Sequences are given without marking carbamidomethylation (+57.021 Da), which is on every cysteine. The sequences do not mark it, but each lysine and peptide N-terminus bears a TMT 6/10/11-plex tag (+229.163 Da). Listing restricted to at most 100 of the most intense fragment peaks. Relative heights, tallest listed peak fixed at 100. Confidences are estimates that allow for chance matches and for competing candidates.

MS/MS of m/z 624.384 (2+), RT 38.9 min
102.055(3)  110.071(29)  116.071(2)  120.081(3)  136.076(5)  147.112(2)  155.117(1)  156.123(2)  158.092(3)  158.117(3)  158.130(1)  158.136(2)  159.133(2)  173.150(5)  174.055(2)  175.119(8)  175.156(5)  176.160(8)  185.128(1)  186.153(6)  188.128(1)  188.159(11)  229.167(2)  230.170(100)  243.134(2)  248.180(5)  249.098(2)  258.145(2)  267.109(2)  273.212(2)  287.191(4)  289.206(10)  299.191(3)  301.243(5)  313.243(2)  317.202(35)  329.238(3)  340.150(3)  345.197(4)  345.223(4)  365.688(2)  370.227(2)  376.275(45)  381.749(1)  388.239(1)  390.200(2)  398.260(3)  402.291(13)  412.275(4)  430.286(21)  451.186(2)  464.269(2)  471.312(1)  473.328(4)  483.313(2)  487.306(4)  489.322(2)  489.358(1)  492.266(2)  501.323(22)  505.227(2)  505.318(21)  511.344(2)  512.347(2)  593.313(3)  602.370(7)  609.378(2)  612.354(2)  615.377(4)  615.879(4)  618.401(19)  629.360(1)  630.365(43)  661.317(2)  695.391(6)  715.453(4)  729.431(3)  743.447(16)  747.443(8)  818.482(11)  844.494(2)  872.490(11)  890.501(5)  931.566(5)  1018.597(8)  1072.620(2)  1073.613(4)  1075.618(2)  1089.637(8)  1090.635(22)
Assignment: SLAELEK [good]; or SLAEIEK [speculative]
Molecular formula: C50[13C]8H100N10[15N]2O17
Calculated mass: 1246.7538 Da
Intensity explained: 65%
Order not shown by the fragments: none
Ions assigned for the first candidate: 230.170 intact tag; 376.275 y1; 630.365 b4; 317.202 b1; 501.323 b3; 430.286 b2; 505.318 y2; 618.401 y3; 743.447 b5; 402.291 a2; 872.490 b6; 818.482 y5; 289.206 a1; 747.443 y4; 602.370 a4; 931.566 y6; 473.328 a3; 412.275 b2-H2O; 615.879 parent-H2O 2+ M+1; 487.306 y2-H2O; 615.377 parent-H2O 2+; 715.453 a5; 102.055 E immonium; 729.431 y4-H2O; 483.313 b3-H2O; 243.134 internal EL; 844.494 a6; 612.354 b4-H2O; 185.128 internal LA

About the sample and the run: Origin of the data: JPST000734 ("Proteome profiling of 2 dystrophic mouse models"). Sample source (organism): Mus musculus. Experimental condition: strain: C57BL/6 background; material: tibialis anterior muscle; health: mixed: healthy and Duchenne muscular dystrophy models; multiplexed genotypes: wild type, mdx, mdx52 (3 mice each); fraction: IEF fraction 58. Enzyme used for proteolysis: trypsin. How were the spectra acquired? On Q Exactive, using HCD.